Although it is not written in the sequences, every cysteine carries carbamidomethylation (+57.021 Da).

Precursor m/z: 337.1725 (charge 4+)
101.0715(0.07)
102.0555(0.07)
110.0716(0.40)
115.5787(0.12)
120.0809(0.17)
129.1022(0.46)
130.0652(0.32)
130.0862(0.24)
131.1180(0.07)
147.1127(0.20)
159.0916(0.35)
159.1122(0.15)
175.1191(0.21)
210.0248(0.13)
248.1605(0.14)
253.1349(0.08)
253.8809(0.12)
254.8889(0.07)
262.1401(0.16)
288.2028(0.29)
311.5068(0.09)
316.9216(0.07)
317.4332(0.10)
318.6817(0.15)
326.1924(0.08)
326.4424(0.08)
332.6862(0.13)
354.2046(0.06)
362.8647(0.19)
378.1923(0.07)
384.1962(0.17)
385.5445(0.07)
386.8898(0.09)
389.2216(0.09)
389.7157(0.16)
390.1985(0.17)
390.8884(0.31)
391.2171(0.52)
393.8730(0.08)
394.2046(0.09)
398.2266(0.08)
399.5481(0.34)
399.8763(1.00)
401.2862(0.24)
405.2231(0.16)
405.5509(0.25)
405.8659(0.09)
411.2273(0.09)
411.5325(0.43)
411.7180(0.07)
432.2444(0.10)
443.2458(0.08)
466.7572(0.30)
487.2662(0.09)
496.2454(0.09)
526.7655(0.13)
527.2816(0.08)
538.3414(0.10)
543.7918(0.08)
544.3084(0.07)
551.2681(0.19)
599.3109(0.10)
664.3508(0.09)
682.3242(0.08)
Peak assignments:
  147.1127 y1
  248.1605 y2
  496.2454 y4
  682.3242 y5
  411.5325 y9+++
  664.3508 b5
  129.1022 y1-H2O
  130.0862 y1-NH3
  115.5787 y2-H2O++
  432.2444 y4-CH4SO
  551.2681 internal ERQH
  101.0715 Imm-Q
  102.0555 Imm-E
  110.0716 Imm-H
  159.0916 Imm-W
Proposed peptide: LERQHWTM[+15.9949]TK (prob. 0.99)
Formula: C58H92N18O17S | Theoretical neutral mass: 1344.6609 Da | Matched intensity: 28% | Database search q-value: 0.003 | Source protein: Transcription intermediary factor 1-beta (TRIM28, Q13263) | Observed mass: 1344.661 Da

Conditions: Organism(s): Homo sapiens. Sample conditions: strain: HEK293T; material: cells; genotype: FLAG-KAP1 overexpression. Enzymatic digestion was performed using trypsin. Instrument: Q Exactive; fragmentation: HCD.